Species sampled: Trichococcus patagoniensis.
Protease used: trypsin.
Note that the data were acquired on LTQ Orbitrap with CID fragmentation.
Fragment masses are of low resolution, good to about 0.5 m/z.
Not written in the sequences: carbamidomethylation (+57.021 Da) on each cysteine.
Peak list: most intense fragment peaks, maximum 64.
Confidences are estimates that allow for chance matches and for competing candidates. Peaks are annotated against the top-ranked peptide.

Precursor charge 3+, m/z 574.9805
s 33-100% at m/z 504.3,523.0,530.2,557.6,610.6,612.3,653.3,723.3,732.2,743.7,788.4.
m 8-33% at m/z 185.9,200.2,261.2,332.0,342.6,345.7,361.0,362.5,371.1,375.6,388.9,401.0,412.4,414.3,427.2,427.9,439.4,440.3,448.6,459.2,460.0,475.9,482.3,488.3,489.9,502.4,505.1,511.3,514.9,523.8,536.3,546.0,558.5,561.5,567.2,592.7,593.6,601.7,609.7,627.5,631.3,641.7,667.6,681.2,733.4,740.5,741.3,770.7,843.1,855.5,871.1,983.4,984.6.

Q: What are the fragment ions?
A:
* 332.0 = y3
* 723.3 = y6
* 983.4 = y8
* 610.6 = y10++
* 667.6 = y11++
* 732.2 = y12++
* 788.4 = y13++
* 261.2 = b2
* 504.3 = b4
* 740.5 = b6
* 427.2 = b7++
* 505.1 = b4 13C
* 984.6 = y8 13C

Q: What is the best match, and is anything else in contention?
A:
1) FLKDVHLFDIYQGK (confidence 99%)

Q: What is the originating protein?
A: Phenylalanine--tRNA ligase beta subunit (pheT, A0A2T5IKM8), residues 744 to 757.

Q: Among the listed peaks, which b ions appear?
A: b2, b4, b6 and b7.

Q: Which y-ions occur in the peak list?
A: y3, y6, y8, y10, y11, y12 and y13.

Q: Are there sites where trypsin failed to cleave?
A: The missed-cleavage count is 1, with no cut after K3.